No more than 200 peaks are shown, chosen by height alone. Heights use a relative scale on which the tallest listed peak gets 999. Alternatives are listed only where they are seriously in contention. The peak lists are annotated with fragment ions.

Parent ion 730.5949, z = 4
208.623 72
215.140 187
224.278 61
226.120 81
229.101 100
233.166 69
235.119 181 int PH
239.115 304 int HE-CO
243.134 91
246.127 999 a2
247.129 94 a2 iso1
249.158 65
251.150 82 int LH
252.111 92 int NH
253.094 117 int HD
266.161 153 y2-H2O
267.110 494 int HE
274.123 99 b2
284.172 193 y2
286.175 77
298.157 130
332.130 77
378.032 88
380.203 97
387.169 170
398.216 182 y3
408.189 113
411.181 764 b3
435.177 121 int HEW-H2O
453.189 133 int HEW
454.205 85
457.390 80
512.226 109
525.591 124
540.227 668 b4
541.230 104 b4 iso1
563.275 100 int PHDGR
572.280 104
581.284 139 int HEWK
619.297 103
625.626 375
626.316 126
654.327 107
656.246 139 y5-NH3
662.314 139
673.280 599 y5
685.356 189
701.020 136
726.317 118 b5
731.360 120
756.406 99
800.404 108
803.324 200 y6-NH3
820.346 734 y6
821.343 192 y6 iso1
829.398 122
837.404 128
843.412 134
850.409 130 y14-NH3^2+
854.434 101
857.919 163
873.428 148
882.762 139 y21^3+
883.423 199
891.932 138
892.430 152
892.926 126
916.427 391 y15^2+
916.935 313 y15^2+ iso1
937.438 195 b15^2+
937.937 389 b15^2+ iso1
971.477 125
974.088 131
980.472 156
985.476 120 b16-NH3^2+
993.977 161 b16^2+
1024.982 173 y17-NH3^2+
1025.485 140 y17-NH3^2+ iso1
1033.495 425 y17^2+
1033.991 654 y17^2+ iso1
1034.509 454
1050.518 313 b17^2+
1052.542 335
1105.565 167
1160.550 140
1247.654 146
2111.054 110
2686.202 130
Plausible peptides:
* C(cam)LHEWKPHDGRPLSC(cam)LLFC(cam)DNHK [99%]
Formula: C127H191N39O35S3; Theoretical neutral mass: 2918.3527 Da; Intensity explained: 61%; Bond coverage: 12 of 22; Protein match: Enhancer of mRNA-decapping protein 4 (EDC4, Q6P2E9); Residues: 336-358; Organism: Homo sapiens; Observed mass: 2918.350 Da

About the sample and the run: Species of origin: Homo sapiens. Sample details: material: cultured colon cancer cells; method: Q Exactive LC-MS/MS. The protease here was trypsin. Tandem mass spectra were obtained by HCD.